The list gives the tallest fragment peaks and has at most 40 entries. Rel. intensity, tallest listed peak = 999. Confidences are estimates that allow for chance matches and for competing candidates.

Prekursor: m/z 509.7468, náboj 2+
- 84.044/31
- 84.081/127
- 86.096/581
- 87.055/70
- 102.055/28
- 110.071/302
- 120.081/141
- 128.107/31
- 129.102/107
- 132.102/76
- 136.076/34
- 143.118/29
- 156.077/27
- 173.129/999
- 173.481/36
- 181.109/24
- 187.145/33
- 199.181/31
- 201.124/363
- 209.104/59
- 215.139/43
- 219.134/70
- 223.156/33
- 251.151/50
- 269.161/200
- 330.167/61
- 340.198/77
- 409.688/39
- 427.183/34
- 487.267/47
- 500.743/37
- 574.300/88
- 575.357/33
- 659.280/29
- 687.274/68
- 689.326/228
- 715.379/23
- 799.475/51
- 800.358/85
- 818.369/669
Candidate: SLEDSFAHL (prob. 0.99)
PTMs: none
Precursor mass error: +2.3 ppm
Share of listed intensity explained: 83%
Backbone bonds with an ion: 7 of 8
Source protein: E3 ubiquitin-protein ligase RNF146 (RNF146, Q9NTX7)
Precursor neutral mass: 1017.479 Da
Order not shown by the fragments: S1-L2
Peak annotations: immonium E-H2O = 84.044; immonium L/I = 86.096; immonium E = 102.055; immonium H = 110.071; immonium F = 120.081; y_1 = 132.102; a_2 = 173.129; AH-CO internal = 181.109; b_2 = 201.124; AH internal = 209.104; y_2-H2O = 251.151; y_2 = 269.161; b_3 = 330.167; y_3 = 340.198; y_7++ = 409.688; b_4-H2O = 427.183; y_4 = 487.267; precursor-H2O++ = 500.743; y_5 = 574.300; y_6 = 689.326; y_7-H2O = 800.358; y_7 = 818.369

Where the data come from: Material from Homo sapiens was analysed. The peptides were measured without protease digestion. Acquired on Orbitrap Fusion with HCD.